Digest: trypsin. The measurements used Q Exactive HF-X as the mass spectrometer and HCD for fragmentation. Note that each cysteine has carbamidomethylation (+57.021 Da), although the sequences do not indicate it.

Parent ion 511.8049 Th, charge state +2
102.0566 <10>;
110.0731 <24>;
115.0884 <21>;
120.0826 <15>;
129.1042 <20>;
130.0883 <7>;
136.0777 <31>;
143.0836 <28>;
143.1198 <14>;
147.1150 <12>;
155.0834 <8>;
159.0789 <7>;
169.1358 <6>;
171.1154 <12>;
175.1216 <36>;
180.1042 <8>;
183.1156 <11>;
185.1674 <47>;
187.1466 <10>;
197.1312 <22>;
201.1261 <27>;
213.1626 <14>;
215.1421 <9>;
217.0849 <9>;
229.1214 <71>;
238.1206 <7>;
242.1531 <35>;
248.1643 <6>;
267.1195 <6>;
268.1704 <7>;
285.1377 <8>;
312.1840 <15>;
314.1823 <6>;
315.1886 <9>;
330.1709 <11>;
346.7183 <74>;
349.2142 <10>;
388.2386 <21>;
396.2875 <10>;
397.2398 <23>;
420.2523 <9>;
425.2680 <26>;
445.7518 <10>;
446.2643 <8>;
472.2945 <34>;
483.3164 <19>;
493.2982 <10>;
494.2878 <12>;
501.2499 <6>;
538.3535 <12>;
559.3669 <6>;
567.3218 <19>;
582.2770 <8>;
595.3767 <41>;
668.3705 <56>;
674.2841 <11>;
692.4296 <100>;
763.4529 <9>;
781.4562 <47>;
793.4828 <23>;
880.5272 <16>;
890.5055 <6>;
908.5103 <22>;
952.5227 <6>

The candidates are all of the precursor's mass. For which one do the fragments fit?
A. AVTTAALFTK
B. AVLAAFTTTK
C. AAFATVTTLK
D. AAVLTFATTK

D. The matched b and y ions number 3 for A, 5 for B, 3 for C and 10 for D.

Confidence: 99%
Peak identities: 115.0884 a2, 120.0826 Imm-F, 129.1042 y1-H2O, 130.0883 y1-NH3, 143.0836 b2, 147.1150 y1, 242.1531 b3, 248.1643 y2, 349.2142 y3, 420.2523 y4, 567.3218 y5, 668.3705 y6, 763.4529 y7-H2O, 781.4562 y7, 880.5272 y8